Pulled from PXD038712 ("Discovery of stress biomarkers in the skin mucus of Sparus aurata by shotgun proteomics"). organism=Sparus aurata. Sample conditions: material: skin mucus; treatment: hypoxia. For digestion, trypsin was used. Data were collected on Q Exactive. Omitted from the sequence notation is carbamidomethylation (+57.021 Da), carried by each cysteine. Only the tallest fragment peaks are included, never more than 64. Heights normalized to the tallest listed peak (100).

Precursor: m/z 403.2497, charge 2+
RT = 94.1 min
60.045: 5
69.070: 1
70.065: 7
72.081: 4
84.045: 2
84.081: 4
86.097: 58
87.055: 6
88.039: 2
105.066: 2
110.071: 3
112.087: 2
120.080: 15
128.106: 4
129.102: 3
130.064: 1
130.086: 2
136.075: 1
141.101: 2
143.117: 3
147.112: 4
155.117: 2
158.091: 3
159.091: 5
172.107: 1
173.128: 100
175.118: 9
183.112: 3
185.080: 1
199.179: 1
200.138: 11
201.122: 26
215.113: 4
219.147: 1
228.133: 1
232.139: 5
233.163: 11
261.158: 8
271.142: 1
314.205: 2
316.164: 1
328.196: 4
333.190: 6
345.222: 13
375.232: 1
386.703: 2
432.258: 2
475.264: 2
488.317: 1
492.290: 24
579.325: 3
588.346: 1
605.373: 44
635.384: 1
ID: SILFLGR
Chance of being right: 90%
Could also be: SILFIGR, probability 5%
Mass alone cannot separate the I and L versions.
Modifications: none
Precursor error: -1.1 ppm
Share of listed intensity explained: 78%
Backbone bonds with an ion: 5 of 6
Measured neutral mass: 804.485 Da
Annotated peaks (first sequence): 173.128 a2 | 86.097 immonium L/I | 605.373 y5 | 201.122 b2 | 492.290 y4 | 120.080 immonium F | 345.222 y3 | 233.163 internal LF-CO | 175.118 y1 | 261.158 internal LF | 232.139 y2 | 60.045 a1 | 328.196 y3-NH3 | 215.113 y2-NH3 | 183.112 b2-H2O | 158.091 y1-NH3 | 112.087 immonium R-NH3 | 314.205 b3 | 475.264 y4-NH3 | 588.346 y5-NH3